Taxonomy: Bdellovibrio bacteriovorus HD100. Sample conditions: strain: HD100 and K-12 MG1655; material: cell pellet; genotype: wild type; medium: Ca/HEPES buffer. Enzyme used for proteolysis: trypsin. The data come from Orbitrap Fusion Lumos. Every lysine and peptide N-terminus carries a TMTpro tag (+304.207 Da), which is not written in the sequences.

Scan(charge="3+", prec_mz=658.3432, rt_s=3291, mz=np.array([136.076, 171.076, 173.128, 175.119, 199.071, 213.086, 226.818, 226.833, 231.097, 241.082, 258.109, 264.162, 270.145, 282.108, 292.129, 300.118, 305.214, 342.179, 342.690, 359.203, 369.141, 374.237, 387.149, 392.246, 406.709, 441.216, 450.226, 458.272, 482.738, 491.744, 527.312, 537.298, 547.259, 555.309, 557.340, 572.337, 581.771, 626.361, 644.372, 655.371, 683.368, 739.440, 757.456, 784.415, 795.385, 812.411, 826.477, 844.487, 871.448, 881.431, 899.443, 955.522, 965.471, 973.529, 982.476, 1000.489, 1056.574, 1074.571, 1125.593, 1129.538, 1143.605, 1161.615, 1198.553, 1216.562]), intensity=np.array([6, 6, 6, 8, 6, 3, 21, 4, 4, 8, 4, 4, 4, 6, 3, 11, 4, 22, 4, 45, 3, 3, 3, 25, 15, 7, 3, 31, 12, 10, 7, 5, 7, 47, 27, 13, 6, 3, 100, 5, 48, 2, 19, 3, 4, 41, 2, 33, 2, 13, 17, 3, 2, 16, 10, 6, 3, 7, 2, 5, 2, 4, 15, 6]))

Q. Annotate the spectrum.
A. y1 (175.12), y3 (359.20), y4 (458.27), y5 (557.34), y6 (644.37), y7 (757.46), y8 (844.49), y9 (973.53), y10 (1074.57), y11 (1161.62), b1 (392.25), b2 (555.31), b3 (683.37), b4 (812.41), b5 (899.44), b6 (1000.49), b7 (1129.54), b8 (1216.56), y3-NH3 (342.18), y6-H2O (626.36), y7-H2O (739.44), y8-H2O (826.48), y9-H2O (955.52), y10-H2O (1056.57), y11-H2O (1143.61), b2-H2O (537.30), b4-NH3 (795.39), b5-H2O (881.43), b6-H2O (982.48), b8-H2O (1198.55), a2 (527.31), a3 (655.37), a4 (784.42), a5 (871.45), internal TE-H2O (213.09), internal TE (231.10), internal QE (258.11), internal YQ (292.13), imm. Y (136.08), cleaved tag (305.21)

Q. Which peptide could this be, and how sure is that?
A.
1. SYQESTESISVVPSR | confident, 99%

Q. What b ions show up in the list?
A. b1, b2, b3, b4, b5, b6, b7 and b8.

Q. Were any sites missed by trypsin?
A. Missed sites: 0.

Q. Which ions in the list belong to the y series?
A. y1, y3, y4, y5, y6, y7, y8, y9, y10 and y11.

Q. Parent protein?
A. TonB-dependent receptor (Bd1572, Q6MMQ4), residues 46 to 60.